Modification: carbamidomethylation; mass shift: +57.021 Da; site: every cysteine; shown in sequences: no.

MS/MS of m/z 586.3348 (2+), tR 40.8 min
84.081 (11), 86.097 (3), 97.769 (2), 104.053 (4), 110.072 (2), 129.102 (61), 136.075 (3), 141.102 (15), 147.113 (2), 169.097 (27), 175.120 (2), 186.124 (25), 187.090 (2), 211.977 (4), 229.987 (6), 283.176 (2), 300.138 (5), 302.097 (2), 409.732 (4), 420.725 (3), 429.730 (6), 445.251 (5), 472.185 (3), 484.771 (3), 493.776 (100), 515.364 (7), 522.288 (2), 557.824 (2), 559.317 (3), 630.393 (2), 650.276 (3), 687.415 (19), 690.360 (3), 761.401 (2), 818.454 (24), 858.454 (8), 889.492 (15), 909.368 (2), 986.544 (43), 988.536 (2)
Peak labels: {"84.081": "imm(K-NH3)", "86.097": "imm(L/I)", "104.053": "imm(M)", "129.102": "y1-H2O", "147.113": "y1", "169.097": "b2-NH3", "186.124": "b2", "283.176": "b3", "300.138": "internal-PAM", "409.732": "y7^2", "445.251": "y8^2", "472.185": "internal-PAMGD", "484.771": "y9-H2O^2", "493.776": "y9^2", "515.364": "y4", "557.824": "y10^2", "630.393": "y5", "687.415": "y6", "818.454": "y7", "889.492": "y8", "986.544": "y9"}
Sequence: GKPAMGDVLRK
ID confidence: very strong
Modifications: none; Molecular formula: C50H90N16O14S; Bond coverage: 8 of 10; From protein: FMR1-interacting protein NUFIP2 (Nufip2, Q5F2E7); Protein positions: 292-302; Measured neutral mass: 1170.655 Da; Residues whose order the peaks leave open: V8-R10

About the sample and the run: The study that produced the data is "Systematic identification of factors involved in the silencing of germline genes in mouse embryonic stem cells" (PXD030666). The biological material was derived from Mus musculus. Sample conditions: material: embryonic stem cells; genotype: Usp7 knockout; treatment: anti-USP7 immunoprecipitation; extract: USP7 immunoprecipitate. Proteolytic enzyme: trypsin. Which instrument? Q Exactive Plus.